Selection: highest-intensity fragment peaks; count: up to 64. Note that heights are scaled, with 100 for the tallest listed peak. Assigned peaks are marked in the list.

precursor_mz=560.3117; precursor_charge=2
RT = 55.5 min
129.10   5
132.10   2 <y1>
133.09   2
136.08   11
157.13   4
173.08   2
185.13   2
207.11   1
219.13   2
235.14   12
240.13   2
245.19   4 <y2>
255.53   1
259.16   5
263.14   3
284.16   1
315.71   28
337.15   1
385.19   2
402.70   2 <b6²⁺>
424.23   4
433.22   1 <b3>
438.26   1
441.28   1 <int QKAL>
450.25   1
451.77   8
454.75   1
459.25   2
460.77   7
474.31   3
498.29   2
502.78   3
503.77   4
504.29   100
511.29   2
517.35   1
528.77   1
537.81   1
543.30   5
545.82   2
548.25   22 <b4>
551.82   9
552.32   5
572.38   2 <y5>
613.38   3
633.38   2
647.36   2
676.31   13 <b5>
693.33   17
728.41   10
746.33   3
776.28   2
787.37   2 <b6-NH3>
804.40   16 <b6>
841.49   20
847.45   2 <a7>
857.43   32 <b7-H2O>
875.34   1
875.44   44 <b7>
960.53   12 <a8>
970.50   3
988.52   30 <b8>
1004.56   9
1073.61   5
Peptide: REFDQKALL
Confidence: confident, 99%
Could also be: none close
Formula: C50H82N14O15; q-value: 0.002; Source protein: Guanine nucleotide-binding protein subunit alpha-12 (GNA12, Q03113); Residues: 83-91; Observed mass: 1118.609 Da; Order not shown by the fragments: R1-F3

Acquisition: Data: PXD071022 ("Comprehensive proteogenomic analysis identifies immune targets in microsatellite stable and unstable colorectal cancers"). The sample was prepared from Homo sapiens. Conditions of this sample: material: primary tumor tissue (large intestine); clinical group: colorectal adenocarcinoma; extract: HLA class I peptides (W6/32 immunoprecipitation). Enzyme: none (no digestion step). Data were collected on Orbitrap Ascend.